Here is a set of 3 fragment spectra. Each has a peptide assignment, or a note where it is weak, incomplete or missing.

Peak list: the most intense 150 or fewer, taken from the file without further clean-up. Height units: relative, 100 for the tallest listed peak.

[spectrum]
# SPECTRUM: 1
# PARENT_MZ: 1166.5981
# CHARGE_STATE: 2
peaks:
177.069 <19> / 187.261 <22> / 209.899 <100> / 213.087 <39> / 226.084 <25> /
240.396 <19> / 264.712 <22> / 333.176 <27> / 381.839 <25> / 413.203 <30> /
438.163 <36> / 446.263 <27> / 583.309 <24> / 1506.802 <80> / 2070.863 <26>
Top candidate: ENPDLSGIYDLTLLNEVLGEK (confidence 0.60); alternatively anything else (confidence 0.40)
Neutral mass: 2331.182 Da
Interpreted peaks:
* 226.084 = b2-H2O+
* 333.176 = y3+
* 413.203 = internal PDLS
* 438.163 = b4-H2O+
* 446.263 = y4+
* 583.309 = internal PDLSGI
* 1506.802 = y13+

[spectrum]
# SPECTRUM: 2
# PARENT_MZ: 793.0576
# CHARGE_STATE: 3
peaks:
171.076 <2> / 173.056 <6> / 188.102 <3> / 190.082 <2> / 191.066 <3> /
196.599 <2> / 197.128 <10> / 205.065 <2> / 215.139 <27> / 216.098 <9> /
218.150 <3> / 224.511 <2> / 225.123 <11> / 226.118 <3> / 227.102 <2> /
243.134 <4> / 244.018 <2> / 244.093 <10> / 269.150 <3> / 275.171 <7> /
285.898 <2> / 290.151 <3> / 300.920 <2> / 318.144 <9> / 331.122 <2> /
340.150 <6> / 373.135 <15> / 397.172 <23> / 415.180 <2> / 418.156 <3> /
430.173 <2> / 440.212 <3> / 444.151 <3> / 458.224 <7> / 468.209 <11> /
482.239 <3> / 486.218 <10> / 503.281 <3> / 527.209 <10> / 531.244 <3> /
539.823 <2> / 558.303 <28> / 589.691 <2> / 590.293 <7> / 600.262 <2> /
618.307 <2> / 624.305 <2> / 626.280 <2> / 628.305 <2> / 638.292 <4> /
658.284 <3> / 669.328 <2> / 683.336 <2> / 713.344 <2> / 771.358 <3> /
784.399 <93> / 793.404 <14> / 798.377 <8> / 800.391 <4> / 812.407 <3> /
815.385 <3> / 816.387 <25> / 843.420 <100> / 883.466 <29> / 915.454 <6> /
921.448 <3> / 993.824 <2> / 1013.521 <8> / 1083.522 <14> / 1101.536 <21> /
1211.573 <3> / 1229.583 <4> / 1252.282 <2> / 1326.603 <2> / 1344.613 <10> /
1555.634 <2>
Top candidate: NTDSLSLVSTAQM[Oxidation]GIPQDADVAK (confidence 0.90)
Calculated monoisotopic mass: 2376.1479 Da; Bonds covered: 9 of 22; Neutral mass: 2376.151 Da
Interpreted peaks:
* 188.102 = a2+
* 216.098 = b2+
* 218.150 = y2+
* 331.122 = b3+
* 418.156 = b4+
* 503.281 = y5+
* 527.209 = internal PQDAD
* 531.244 = b5+
* 600.262 = b6-H2O+
* 618.307 = y6+
* 626.280 = internal PQDADV
* 713.344 = b7-H2O+
* 812.407 = b8-H2O+
* 815.385 = y16-NH3++
* 843.420 = y8+
* 915.454 = y18-NH3++
* 1013.521 = y10+

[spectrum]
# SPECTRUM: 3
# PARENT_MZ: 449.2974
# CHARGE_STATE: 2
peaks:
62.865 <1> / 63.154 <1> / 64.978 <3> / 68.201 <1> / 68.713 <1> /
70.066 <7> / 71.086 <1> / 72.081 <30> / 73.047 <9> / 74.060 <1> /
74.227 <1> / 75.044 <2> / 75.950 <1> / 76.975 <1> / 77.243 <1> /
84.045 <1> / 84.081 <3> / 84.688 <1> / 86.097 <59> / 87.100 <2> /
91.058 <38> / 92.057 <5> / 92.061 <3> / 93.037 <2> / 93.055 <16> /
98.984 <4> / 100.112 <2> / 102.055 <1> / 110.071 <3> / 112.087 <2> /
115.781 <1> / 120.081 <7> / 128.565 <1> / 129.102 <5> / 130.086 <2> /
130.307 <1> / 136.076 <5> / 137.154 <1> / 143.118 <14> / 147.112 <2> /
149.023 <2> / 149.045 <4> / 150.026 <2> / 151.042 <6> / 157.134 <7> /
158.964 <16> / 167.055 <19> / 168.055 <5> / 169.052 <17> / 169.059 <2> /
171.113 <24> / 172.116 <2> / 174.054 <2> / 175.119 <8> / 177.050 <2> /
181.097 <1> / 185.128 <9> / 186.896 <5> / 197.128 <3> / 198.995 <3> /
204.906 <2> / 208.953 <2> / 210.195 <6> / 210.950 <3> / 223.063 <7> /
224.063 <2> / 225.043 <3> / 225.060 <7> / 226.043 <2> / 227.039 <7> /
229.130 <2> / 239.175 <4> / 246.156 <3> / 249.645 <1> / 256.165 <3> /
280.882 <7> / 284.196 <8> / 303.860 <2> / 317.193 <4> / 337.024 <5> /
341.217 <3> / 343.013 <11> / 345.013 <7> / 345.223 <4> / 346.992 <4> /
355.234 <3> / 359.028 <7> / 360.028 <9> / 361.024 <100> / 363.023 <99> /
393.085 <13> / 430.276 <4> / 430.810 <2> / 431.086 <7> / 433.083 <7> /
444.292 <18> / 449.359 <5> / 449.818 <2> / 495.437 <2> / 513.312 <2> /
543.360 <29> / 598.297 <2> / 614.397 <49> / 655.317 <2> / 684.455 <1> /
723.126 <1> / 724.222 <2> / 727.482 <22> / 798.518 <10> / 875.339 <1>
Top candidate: VAIAVVVAR (confidence 0.99)
Calculated monoisotopic mass: 896.5807 Da; Bonds covered: 8 of 8; Neutral mass: 896.580 Da
Interpreted peaks:
* 72.081 = imm. V
* 86.097 = imm. L/I
* 87.100 = imm. L/I iso1
* 112.087 = imm. R-NH3
* 143.118 = a2+
* 171.113 = b2+
* 172.116 = b2+ iso1
* 175.119 = y1+
* 229.130 = y2-NH3+
* 246.156 = y2+
* 256.165 = internal AIA
* 284.196 = b3+
* 345.223 = y3+
* 355.234 = b4+
* 444.292 = y4+
* 543.360 = y5+
* 614.397 = y6+
* 727.482 = y7+
* 798.518 = y8+

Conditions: The sample was taken from Nitrososphaera viennensis EN76. Digestion enzyme: trypsin. The instrument used was Q Exactive HF. The peak lists were processed by MaxQuant, which moves fragments of known charge to their 1+ m/z.